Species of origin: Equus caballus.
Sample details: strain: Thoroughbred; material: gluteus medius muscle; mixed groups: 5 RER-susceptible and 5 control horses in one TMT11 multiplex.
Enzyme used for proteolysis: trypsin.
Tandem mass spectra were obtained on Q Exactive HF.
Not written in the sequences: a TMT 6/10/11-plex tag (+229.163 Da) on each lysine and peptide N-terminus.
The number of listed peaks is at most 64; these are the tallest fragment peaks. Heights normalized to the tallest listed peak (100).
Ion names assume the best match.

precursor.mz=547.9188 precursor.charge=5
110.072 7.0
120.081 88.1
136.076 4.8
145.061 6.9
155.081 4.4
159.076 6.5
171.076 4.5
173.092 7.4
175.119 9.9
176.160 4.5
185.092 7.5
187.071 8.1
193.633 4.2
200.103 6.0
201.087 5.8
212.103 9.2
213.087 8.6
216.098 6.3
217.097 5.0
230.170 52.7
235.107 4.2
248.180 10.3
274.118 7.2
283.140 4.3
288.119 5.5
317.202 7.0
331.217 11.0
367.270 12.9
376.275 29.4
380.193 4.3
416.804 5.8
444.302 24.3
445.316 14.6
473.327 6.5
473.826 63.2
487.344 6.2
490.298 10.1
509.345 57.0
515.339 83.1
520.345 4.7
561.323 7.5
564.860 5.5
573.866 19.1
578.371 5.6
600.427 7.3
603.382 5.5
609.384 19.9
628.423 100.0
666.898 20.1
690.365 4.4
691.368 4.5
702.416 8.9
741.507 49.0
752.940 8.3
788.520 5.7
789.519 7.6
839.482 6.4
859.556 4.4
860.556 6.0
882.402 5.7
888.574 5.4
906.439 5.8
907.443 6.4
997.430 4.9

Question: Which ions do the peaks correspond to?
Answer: F immonium 120.081; int SG 145.061; int TA-H2O 155.081; int AD-CO 159.076; int TA 173.092; int AD 187.071; int AQ 200.103; int AE 201.087; int SGA 216.098; int FS-H2O 217.097; tag ion 230.170; int FS 235.107; int TAD 288.119; b1 331.217; y2(2+) 367.270; y1 376.275; y3(2+) 416.804; b2 444.302; y4(2+) 445.316; y5(2+) 473.826; a3 487.344; y6(2+) 509.345; b3 515.339; y7-H2O(2+) 564.860; y7(2+) 573.866; a4 600.427; y8(2+) 609.384; b4 628.423; y9(2+) 666.898; y10(2+) 702.416; b5 741.507; y11(2+) 752.940; b6 888.574

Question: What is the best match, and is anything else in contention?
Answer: TLALLFSGAQTADAEAGGVKK
Confidence in the match: secure
Other candidates: none close

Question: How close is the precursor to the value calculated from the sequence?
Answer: Calculated m/z: 547.9240; error: -9.5 ppm.